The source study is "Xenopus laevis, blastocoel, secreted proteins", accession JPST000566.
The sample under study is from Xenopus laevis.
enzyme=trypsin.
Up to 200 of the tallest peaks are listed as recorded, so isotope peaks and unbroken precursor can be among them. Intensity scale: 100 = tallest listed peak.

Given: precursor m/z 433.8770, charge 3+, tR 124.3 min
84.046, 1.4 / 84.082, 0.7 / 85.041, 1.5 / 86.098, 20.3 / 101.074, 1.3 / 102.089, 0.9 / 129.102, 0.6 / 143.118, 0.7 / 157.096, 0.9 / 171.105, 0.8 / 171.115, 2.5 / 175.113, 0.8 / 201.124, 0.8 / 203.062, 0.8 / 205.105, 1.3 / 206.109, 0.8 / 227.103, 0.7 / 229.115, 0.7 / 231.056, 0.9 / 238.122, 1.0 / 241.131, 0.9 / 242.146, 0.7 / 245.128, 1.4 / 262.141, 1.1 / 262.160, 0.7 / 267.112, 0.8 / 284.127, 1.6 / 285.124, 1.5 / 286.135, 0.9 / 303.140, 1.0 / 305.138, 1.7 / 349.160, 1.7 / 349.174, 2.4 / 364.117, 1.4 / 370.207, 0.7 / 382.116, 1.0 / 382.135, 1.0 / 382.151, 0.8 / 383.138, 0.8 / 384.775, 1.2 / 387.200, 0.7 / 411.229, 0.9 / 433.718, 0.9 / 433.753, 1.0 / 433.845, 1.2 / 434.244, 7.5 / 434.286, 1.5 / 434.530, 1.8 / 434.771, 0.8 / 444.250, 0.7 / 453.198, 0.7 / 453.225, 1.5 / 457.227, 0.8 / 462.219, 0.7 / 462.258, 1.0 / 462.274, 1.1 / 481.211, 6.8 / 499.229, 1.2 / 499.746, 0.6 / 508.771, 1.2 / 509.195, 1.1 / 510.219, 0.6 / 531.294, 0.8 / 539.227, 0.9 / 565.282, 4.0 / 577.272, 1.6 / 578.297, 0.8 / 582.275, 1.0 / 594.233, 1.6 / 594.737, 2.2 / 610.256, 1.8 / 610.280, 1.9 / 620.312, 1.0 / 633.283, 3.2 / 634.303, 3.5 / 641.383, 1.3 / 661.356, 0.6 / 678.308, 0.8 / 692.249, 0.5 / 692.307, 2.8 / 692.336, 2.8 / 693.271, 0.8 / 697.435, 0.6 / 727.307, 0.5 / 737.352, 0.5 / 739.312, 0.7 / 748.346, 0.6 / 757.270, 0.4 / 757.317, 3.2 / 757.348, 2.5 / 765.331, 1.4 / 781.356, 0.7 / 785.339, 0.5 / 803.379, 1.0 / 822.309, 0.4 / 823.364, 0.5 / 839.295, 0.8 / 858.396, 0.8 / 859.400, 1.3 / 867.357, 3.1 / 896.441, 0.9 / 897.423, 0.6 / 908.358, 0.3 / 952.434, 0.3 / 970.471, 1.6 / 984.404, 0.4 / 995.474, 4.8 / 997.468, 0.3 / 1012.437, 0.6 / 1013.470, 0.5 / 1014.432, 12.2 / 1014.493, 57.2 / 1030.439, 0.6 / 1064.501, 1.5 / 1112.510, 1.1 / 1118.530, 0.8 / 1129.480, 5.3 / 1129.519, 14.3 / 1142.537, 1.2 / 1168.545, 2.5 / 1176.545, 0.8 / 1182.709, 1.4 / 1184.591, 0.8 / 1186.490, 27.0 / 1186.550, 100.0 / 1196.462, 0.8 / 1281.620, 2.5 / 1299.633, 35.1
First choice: IGDTRFTSC(+57.02)SR, confident
Calculated mass: 1298.6037 Da
Precursor error: +4.2 ppm
Peaks accounted for:
m/z 1186.55: y(10)
m/z 1014.49: y(8)
m/z 86.10: Imm-L/I
m/z 1129.52: y(9)
m/z 757.32: y(6)
m/z 1168.55: y(10)-H2O
m/z 171.12: b(2)
m/z 610.26: y(5)
m/z 245.13: y(2)-NH3
m/z 499.23: y(8)-NH3++
m/z 1112.51: y(9)-NH3
m/z 509.20: y(4)
m/z 262.14: y(2)
m/z 286.14: b(3)
m/z 896.44: y(7)-NH3
m/z 175.11: y(1)
m/z 457.23: y(7)++
m/z 387.20: b(4)
m/z 143.12: a(2)
m/z 739.31: y(6)-H2O
m/z 997.47: y(8)-NH3